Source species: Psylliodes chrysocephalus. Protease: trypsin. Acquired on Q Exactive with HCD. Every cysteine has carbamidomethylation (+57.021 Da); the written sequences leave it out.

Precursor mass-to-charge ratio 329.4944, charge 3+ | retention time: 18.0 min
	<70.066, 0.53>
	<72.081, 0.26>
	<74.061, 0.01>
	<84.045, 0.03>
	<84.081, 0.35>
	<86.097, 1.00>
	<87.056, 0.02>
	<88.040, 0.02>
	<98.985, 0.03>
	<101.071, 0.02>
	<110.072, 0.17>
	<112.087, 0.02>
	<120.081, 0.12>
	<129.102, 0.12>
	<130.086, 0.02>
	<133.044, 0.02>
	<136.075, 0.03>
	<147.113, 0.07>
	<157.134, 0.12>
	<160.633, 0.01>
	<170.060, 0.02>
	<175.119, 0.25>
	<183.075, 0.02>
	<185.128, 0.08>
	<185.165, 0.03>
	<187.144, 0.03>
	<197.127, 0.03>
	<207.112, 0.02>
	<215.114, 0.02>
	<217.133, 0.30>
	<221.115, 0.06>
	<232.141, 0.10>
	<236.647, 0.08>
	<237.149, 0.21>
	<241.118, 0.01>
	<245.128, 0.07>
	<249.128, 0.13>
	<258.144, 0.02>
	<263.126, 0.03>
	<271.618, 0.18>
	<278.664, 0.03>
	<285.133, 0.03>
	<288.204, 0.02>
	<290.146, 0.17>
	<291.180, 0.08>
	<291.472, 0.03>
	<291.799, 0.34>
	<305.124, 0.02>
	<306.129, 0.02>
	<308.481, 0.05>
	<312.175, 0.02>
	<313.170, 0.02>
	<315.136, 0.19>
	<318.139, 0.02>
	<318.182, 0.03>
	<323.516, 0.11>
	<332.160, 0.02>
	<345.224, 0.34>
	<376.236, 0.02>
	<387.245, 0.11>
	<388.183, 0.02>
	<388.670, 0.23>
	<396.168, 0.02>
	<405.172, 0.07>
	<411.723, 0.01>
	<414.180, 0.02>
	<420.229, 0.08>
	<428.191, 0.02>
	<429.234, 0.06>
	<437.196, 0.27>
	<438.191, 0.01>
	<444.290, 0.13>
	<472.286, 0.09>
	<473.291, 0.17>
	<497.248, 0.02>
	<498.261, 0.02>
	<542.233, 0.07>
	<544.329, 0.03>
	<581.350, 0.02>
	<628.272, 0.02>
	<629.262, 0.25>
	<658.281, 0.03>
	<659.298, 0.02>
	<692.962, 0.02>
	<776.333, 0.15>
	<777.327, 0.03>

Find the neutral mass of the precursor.
985.461 Da, found by subtracting 1.00728 from the m/z and multiplying the difference by 3.

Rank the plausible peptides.
LPFSHN(deam)DR - high, 99%

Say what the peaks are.
  175.119 y1
  290.146 y2
  405.172 y3
  542.233 y4
  271.618 y4(2+)
  629.262 y5
  315.136 y5(2+)
  776.333 y6
  388.670 y6(2+)
  437.196 y7(2+)
  291.799 y7(3+)
  306.129 y5-H2O(2+)
  428.191 y7-H2O(2+)
  217.133 internal PF-CO
  245.128 internal PF
  332.160 internal PFS
  70.066 Imm-P
  86.097 Imm-L/I
  88.040 Imm-D
  110.072 Imm-H
  112.087 Imm-R-NH3
  120.081 Imm-F